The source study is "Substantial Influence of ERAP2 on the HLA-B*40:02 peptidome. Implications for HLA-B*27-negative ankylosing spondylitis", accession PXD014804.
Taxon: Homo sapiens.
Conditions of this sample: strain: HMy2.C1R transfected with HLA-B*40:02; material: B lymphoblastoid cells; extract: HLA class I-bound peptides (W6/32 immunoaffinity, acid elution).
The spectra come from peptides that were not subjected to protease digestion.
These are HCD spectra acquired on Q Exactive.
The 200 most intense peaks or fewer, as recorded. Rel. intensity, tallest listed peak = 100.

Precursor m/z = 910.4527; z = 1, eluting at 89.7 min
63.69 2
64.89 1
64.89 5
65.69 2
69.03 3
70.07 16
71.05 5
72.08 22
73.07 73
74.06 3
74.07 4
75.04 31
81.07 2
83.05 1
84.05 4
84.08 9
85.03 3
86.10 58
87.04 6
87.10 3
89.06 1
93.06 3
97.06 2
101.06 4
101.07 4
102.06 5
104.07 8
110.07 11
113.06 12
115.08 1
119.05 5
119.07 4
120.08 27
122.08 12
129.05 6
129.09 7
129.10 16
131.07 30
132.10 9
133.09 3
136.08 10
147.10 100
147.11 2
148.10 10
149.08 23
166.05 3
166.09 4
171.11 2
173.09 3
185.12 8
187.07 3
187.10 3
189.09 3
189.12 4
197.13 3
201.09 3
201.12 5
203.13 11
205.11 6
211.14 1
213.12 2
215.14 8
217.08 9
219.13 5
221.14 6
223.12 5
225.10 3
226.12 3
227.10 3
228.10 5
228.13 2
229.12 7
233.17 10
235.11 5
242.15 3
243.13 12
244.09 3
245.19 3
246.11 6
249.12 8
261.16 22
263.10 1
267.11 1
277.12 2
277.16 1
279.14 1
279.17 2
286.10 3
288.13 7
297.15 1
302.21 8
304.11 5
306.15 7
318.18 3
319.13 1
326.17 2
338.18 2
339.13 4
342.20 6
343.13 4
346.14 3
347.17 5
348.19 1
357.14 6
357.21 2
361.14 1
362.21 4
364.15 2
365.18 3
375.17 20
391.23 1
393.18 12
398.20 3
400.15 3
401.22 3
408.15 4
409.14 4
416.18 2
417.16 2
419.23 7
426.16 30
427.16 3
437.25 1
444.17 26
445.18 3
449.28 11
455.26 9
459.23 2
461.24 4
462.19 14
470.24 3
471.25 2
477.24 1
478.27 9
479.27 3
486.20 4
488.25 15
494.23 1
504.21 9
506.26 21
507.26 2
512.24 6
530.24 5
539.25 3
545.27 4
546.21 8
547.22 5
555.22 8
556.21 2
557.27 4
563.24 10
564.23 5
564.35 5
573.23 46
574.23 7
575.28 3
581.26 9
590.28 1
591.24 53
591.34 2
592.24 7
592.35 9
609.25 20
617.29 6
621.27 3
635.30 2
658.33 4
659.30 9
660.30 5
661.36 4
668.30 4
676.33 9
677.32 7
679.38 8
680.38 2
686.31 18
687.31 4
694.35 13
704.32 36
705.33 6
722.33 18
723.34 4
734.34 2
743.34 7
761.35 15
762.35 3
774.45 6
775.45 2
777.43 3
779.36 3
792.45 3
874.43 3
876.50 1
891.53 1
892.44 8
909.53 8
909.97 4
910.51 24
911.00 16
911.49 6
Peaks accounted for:
mz,ion
132.10,y1
189.12,y2
302.21,y3
449.28,y4
217.08,b2
304.11,b3
361.14,b4
462.19,b5
609.25,b6
722.33,b7
779.36,b8
171.11,y2-H2O
343.13,b4-H2O
444.17,b5-H2O
591.24,b6-H2O
704.32,b7-H2O
761.35,b8-H2O
189.09,a2
581.26,a6
694.35,a7
892.44,prec-H2O
228.10,int(SGT-H2O)
246.11,int(SGT)
288.13,int(GTF-H2O)
306.15,int(GTF)
318.18,int(FLG)
362.21,int(TFL)
393.18,int(SGTF)
419.23,int(GTFL)
74.06,imm. T
84.05,imm. E-H2O
86.10,imm. L/I
102.06,imm. E
120.08,imm. F
87.10,imm. L/I iso1
445.18,b5-H2O iso1
592.24,b6-H2O iso1
705.33,b7-H2O iso1
723.34,b7 iso1
762.35,b8-H2O iso1
Matches:
  SESGTFLGL (99%)
Formula: C40H63N9O15 | Calculated mass: 909.4444 Da | Bond coverage: 7 of 8 | Order taken from the database: S1-E2